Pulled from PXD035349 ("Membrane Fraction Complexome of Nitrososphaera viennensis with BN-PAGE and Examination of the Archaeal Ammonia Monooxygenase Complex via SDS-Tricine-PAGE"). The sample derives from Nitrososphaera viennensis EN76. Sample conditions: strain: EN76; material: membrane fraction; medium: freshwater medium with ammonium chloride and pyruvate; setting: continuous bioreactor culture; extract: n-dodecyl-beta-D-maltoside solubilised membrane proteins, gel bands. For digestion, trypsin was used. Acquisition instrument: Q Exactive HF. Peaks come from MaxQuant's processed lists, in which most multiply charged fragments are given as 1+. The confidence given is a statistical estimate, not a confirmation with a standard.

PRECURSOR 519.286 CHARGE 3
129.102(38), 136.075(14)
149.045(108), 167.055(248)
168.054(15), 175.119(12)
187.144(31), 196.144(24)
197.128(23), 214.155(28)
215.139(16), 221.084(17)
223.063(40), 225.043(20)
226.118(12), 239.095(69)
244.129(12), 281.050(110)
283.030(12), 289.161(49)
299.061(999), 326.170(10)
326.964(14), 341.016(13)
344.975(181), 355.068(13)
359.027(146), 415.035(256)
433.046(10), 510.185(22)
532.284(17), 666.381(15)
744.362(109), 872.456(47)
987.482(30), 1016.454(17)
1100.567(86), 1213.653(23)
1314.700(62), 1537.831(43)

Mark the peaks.
m/z 175.119: y1
m/z 214.155: a2
m/z 289.161: y2
m/z 326.170: b3-NH3
m/z 532.284: y4
m/z 666.381: b6-H2O
m/z 744.362: y6
m/z 872.456: y7
m/z 987.482: y8
m/z 1100.567: y9
m/z 1213.653: y10
m/z 1314.700: y11

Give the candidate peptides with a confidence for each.
QITILDKPDKDNR (99%)

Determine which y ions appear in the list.
y1, y2, y4, y6, y7, y8, y9, y10 and y11.